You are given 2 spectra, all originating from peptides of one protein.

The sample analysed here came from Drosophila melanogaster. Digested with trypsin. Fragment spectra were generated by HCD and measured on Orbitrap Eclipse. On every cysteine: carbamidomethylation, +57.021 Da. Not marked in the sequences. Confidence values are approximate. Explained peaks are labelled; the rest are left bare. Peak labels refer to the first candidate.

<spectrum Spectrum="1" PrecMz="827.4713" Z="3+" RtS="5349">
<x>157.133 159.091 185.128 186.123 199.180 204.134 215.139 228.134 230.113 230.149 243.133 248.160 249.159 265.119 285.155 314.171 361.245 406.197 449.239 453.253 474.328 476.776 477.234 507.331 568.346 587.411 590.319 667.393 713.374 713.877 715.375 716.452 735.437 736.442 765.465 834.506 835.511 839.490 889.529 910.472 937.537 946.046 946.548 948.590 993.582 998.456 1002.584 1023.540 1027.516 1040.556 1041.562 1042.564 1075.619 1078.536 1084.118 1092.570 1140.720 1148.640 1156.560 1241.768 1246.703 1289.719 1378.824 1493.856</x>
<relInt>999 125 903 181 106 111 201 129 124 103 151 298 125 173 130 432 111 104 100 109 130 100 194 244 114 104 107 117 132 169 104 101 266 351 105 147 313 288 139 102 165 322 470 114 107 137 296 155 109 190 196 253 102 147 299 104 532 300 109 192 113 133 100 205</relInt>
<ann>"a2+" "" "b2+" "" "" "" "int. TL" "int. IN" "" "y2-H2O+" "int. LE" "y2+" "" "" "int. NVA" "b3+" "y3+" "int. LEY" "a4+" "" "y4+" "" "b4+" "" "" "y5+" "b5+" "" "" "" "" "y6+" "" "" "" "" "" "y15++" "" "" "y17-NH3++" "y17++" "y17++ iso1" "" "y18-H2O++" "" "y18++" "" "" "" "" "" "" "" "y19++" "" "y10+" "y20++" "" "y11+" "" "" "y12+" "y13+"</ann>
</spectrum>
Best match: ALEYINVAIDHTPTLIELLITK
Match probability: 99%

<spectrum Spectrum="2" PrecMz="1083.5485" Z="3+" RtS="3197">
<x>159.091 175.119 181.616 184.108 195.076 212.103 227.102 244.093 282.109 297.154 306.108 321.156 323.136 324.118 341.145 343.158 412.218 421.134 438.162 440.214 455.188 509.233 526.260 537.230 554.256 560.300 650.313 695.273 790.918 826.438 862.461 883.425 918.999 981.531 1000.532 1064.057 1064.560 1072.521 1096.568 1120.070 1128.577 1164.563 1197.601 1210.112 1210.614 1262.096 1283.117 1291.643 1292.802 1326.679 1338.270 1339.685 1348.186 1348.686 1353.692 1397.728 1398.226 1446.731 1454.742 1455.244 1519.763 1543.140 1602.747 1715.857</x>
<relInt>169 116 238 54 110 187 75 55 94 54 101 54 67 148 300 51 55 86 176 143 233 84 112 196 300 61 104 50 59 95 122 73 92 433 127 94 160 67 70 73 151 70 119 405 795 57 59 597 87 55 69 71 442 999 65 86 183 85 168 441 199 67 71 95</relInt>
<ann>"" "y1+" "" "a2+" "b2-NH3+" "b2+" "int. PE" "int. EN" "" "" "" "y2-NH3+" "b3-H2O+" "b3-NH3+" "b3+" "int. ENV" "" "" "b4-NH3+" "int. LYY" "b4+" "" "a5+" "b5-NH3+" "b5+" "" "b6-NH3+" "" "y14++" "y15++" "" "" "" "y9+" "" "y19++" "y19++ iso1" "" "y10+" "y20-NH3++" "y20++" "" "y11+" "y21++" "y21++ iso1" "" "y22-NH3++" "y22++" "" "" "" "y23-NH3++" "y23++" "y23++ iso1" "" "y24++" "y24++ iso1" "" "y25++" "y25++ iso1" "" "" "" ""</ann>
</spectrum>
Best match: NPENVLYYEQYIAARQVTDSSAVVSIYR
Match probability: 99%

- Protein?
  N(Alpha)-acetyltransferase 15/16, isoform A (Naa15-16, Q9VWI2).

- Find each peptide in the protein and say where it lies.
  NPENVLYYEQYIAARQVTDSSAVVSIYR (254-281), ALEYINVAIDHTPTLIELLITK (396-417).

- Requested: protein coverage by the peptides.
  Together they cover 50 out of 890 residues (6%).